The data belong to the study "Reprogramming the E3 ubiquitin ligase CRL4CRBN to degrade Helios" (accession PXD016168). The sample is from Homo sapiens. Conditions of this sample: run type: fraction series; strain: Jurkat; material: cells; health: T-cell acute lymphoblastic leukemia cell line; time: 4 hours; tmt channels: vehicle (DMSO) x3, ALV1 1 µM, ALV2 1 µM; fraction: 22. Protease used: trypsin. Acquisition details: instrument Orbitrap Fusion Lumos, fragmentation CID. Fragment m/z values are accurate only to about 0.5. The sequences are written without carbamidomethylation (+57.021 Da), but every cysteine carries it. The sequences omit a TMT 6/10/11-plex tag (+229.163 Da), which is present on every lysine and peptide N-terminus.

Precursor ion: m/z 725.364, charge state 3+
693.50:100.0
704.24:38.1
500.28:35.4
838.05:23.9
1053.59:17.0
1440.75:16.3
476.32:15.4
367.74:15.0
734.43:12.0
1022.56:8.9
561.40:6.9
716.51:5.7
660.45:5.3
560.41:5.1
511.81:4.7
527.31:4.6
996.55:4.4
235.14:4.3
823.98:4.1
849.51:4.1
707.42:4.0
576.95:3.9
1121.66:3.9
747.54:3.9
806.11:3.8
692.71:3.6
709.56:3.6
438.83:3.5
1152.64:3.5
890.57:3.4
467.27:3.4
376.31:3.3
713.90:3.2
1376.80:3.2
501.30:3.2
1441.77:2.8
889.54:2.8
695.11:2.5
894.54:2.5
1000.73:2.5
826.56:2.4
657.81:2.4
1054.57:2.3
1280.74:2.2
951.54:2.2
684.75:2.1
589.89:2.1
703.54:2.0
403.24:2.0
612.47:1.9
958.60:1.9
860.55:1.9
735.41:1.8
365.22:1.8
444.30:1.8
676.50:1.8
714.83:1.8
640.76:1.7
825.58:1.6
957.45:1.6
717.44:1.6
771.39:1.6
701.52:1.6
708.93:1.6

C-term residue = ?
Arginine, symbol R.

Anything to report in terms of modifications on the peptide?
Yes, this peptide has oxidation on M3.

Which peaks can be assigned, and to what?
367.74 [y6^2+], 403.24 [y3], 476.32 [b7^2+], 500.28 [y4], 501.30 [y4 iso1], 527.31 [y9^2+], 561.40 [b3], 576.95 [y10^2+], 589.89 [b10^2+], 660.45 [b4], 716.51 [y6-H2O], 717.44 [y6-H2O iso1], 734.43 [y6], 735.41 [y6 iso1], 747.54 [b5], 838.05 [b14^2+], 849.51 [y7], 894.54 [b6], 951.54 [b7], 996.55 [y8], 1000.73 [b17^2+], 1022.56 [b8], 1053.59 [y9], 1054.57 [y9 iso1], 1121.66 [b9], 1152.64 [y10], 1280.74 [y12], 1440.75 [b12], 1441.77 [b12 iso1]

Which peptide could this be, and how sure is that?
SPM[Oxidation]VSFGAVGFDPHPPMR
ID confidence: 0.99